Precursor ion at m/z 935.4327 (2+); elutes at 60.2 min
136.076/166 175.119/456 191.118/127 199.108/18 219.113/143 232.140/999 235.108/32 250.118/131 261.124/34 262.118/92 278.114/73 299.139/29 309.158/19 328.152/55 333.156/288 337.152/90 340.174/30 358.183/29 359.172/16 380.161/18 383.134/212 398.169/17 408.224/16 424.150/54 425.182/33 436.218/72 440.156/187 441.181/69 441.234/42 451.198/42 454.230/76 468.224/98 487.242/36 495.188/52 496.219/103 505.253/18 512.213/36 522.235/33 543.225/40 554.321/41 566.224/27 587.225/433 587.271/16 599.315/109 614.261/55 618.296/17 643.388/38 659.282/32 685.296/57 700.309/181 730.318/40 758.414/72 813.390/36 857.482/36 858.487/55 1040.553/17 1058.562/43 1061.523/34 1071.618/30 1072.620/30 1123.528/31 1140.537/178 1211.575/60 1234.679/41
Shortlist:
1. AFNYYAPTEIIFGC[+47.9847]GR - highly likely, 90%
Calculated monoisotopic mass: 1868.8403 Da | Error: +5.6 ppm | Bonds covered: 12 of 15 | Protein match: Iron-containing alcohol dehydrogenase (Cthe_0394, A3DCF3) | Precursor neutral mass: 1868.851 Da
Annotation:
y1 +R: 175.119
y2 +G: 232.140
y3 +C[+47.9847]: 383.134
y4 +G: 440.156
y5 +F: 587.225
y6 +I: 700.309
y7 +I: 813.390
y10 +PTE: 1140.537
y11 +A: 1211.575
b2 +AF: 219.113
b3 +N: 333.156
b4 +Y: 496.219
b5 +Y: 659.282
b6 +A: 730.318
a2: 191.118
a4: 468.224
int. PT: 199.108
int. YA: 235.108
int. NY-CO: 250.118
int. FN: 262.118
int. NY: 278.114
int. PTE: 328.152
int. YYA: 398.169
int. FNY: 425.182
int. PTEI: 441.234
int. NYYA: 512.213
int. PTEII: 554.321
immonium Y: 136.076

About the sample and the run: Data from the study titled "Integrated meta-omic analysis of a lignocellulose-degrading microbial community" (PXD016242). Conditions of this sample: organism: SEM1b microbial consortium (Ruminiclostridium thermocellum, Coprothermobacter proteolyticus, Methanothermobacter thermautotrophicus and others); material: cells from culture; medium: spruce cellulose medium; time: 38 h. Digestion enzyme: trypsin. Fragmentation: HCD; instrument: Q Exactive.